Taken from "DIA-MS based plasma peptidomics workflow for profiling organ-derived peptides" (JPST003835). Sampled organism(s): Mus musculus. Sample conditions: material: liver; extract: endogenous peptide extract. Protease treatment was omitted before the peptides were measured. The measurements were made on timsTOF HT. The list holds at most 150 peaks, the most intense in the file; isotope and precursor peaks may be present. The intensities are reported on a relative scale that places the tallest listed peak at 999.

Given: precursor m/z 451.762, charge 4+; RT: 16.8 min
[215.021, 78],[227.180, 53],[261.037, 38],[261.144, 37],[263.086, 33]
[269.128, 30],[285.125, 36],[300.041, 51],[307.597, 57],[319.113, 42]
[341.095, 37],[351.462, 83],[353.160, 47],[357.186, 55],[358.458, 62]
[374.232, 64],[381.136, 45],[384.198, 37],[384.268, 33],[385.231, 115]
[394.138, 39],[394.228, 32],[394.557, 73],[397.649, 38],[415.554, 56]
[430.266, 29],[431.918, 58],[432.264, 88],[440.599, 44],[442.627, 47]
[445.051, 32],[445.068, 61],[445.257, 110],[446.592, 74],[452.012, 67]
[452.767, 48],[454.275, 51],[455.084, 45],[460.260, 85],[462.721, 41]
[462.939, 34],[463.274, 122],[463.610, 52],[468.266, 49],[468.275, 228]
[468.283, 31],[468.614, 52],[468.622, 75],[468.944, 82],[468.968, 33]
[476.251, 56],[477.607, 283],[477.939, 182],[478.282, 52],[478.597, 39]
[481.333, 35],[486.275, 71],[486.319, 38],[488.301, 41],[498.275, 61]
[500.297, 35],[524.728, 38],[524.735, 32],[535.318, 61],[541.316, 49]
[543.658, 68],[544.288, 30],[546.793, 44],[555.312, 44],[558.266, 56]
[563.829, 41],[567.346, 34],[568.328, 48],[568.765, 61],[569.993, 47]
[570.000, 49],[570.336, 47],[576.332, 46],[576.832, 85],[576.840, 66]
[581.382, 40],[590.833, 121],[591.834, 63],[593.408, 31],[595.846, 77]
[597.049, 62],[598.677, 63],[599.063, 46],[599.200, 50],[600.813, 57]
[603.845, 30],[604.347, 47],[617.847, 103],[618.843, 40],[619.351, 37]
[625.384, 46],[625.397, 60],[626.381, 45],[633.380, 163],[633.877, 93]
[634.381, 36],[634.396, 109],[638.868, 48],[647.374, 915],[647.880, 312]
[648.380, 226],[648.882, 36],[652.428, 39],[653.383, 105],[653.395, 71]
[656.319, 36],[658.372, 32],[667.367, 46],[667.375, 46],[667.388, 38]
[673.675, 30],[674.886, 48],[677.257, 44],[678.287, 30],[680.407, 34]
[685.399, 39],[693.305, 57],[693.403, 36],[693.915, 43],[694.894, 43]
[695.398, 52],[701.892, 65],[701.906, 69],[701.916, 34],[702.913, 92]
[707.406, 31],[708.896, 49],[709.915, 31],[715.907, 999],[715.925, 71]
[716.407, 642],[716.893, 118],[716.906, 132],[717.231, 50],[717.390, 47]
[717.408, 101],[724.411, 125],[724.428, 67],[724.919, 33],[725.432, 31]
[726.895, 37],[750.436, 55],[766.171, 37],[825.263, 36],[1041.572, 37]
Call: PVRKQDTQRALHLLE
Reliability: 90%
Mods: none | Calculated monoisotopic mass: 1803.0115 Da | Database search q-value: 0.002 | Protein: Disks large homolog 1 (Dlg1, Q811D0) | Protein positions: 2-16 | Precursor neutral mass: 1803.019 Da | Order taken from the database: P1-K4, Q5-D6, T7-R9, L14-E15
Labelled peaks: 261.14 y2; 374.23 y3; 695.40 y6; 481.33 b4; 724.41 b6; 555.31 b9++; 590.83 b10++; 394.23 b10+++; 647.37 b11++; 431.92 b11+++; 715.91 b12++; 477.61 b12+++; 468.27 b8-H2O++; 546.79 b9-NH3++; 638.87 b11-NH3++; 477.94 b12+++ isotope; 647.88 b11++ isotope; 648.38 b11++ 2nd isotope; 648.88 b11++ 3rd isotope; 716.41 b12++ isotope; 716.91 b12++ 2nd isotope; 717.41 b12++ 3rd isotope